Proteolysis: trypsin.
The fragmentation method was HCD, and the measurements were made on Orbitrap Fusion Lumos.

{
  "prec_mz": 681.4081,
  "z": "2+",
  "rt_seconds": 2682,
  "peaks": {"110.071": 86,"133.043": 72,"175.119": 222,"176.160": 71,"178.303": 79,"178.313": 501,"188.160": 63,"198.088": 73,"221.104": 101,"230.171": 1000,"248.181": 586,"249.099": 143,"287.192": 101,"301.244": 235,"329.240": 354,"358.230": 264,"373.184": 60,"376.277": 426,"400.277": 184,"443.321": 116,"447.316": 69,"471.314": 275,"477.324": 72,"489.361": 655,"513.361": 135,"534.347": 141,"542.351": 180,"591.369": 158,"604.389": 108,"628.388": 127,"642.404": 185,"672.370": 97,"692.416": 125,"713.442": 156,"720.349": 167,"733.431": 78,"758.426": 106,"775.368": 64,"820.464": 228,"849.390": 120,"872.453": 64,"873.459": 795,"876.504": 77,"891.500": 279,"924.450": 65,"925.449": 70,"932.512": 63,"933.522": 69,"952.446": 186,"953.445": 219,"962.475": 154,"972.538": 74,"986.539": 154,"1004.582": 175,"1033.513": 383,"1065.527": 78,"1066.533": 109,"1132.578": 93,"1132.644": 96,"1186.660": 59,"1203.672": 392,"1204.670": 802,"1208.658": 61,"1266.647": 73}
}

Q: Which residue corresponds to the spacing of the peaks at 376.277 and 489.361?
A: Peak-to-peak difference 113.084; matches leucine or isoleucine (L/I), residue mass 113.084.

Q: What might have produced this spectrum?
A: [+229.1629]-GAIASEDLK[+229.1629]
Probability: 99%

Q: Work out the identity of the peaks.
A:
  230.17 intact tag
  287.19 b1
  358.23 b2
  376.28 y1
  443.32 a3
  471.31 b3
  489.36 y2
  542.35 b4
  604.39 y3
  733.43 y4
  758.43 b6
  820.46 y5
  873.46 b7
  891.50 y6
  986.54 b8
  1004.58 y7

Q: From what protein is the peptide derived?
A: (thale cress) hypothetical protein (AT9943_LOCUS7077, A0A7G2EA16), residues 467 to 475; number of other genes with the same peptide: 3.